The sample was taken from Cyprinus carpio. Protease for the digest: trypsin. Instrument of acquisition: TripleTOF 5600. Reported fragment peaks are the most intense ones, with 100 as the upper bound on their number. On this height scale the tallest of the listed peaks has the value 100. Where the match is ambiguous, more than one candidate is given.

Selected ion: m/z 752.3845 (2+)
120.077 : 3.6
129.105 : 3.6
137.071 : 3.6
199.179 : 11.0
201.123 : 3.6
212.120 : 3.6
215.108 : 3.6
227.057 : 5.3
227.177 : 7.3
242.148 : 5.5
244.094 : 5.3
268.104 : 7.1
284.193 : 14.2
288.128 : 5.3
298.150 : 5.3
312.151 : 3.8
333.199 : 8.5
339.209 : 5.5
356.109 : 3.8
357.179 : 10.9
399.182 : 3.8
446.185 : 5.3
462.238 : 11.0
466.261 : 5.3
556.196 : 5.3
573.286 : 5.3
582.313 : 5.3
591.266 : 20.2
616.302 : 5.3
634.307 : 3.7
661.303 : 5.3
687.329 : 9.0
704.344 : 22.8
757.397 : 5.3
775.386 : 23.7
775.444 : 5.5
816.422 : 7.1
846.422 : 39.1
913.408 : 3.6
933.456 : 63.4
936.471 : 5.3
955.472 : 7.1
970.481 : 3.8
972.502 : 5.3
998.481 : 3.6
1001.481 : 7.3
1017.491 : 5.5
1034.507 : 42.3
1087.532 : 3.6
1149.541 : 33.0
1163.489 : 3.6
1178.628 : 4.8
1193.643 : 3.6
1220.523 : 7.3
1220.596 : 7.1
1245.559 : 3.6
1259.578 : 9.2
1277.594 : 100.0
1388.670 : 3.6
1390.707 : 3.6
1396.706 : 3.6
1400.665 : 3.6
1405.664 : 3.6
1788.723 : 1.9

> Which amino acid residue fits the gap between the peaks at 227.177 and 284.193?
The distance between the peaks is 57.016, which fits the residue mass of glycine (G), 57.021.

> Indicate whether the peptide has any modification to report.
Nope.

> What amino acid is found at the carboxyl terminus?
R = arginine.

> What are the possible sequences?
* ILGADTSAALEETGR: very strong

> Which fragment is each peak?
462.238 y(4), 591.266 y(5), 704.344 y(6), 775.386 y(7), 846.422 y(8), 933.456 y(9), 1034.507 y(10), 1149.541 y(11), 1220.596 y(12), 1277.594 y(13), 1390.707 y(14), 227.177 b(2), 284.193 b(3), 687.329 y(6)-NH3, 757.397 y(7)-H2O, 1017.491 y(10)-NH3, 1259.578 y(13)-H2O, 199.179 a(2), 242.148 int. LGA, 244.094 int. GAD